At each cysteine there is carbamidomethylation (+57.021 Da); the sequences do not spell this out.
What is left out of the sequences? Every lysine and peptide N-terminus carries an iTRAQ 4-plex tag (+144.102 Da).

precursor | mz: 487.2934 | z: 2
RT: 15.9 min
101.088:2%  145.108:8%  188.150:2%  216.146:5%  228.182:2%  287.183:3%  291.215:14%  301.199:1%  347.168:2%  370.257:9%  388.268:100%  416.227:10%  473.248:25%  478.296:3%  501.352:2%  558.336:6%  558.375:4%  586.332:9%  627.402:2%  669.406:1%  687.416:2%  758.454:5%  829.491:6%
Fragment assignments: 291.215 (y1), 388.268 (y2), 501.352 (y3), 558.375 (y4), 687.416 (y5), 758.454 (y6), 216.146 (b1), 287.183 (b2), 416.227 (b3), 473.248 (b4), 586.332 (b5), 370.257 (y2-H2O), 669.406 (y5-H2O), 188.150 (a1), 558.336 (a5), 478.296 (precursor-H2O++), 145.108 (tag ion)
Putative peptide: AAEGIPK
Conf.: 90%
Not ruled out: none
PTMs: only the fixed ones
Formula: C38[13C]6H76N10[15N]2O12
Calculated monoisotopic mass: 972.5848 Da
Species: Homo sapiens

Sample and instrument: The sample analysed here came from Homo sapiens. Sample conditions: material: brain vessel tissue; groups in itraq mix: control and three intracranial aneurysm subgroups (pooled). Digestion of the proteins employed trypsin. MS2 spectra: HCD, acquired on LTQ Orbitrap.